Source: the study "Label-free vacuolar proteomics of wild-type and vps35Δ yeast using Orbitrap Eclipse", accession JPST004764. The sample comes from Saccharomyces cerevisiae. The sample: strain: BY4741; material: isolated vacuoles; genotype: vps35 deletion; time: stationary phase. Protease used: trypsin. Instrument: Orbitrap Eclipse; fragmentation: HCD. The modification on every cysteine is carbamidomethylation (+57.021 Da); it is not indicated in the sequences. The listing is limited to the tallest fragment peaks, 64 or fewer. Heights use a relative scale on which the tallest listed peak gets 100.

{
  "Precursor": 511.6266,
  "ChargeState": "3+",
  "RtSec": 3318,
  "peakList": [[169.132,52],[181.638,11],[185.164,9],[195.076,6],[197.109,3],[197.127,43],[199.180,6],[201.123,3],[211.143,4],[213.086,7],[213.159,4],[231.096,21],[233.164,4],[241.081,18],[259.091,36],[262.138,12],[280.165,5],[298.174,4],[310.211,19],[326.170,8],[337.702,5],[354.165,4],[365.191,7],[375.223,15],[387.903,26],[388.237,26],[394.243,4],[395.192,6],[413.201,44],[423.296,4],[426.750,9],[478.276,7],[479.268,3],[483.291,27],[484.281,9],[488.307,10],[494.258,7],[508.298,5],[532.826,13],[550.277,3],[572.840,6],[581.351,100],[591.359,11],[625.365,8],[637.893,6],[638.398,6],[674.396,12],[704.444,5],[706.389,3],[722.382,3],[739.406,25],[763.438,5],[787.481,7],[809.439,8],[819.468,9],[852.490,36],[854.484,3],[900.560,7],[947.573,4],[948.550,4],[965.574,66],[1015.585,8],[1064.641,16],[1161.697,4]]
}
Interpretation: EEIPVLLNHILDK (99%)
PTMs: none; Chemical formula: C70H117N17O21; Protein: Triacylglycerol lipase 4 (TGL4, P36165); Taxon: Saccharomyces cerevisiae; Observed mass: 1531.858 Da; Stretches of unproven order: D12-K13
Explained peaks: 169.132 = int PV-CO, 185.164 = int VL-CO, 197.127 = int PV, 211.143 = int IP, 213.159 = int VL, 231.096 = a2, 241.081 = b2-H2O, 259.091 = b2, 262.138 = y2, 310.211 = int IPV, 354.165 = b3-H2O, 365.191 = int LNH, 375.223 = y3, 387.903 = y10³⁺, 388.237 = y10³⁺ M+1, 423.296 = int IPVL, 426.750 = y7²⁺, 478.276 = int LLNH, 483.291 = y8²⁺, 488.307 = y4, 532.826 = y9²⁺, 572.840 = y10-NH3²⁺, 581.351 = y10²⁺, 625.365 = y5, 637.893 = y11²⁺, 638.398 = y11²⁺ M+1, 674.396 = int PVLLNH, 722.382 = y6-NH3, 739.406 = y6, 852.490 = y7, 948.550 = y8-NH3, 965.574 = y8, 1064.641 = y9, 1161.697 = y10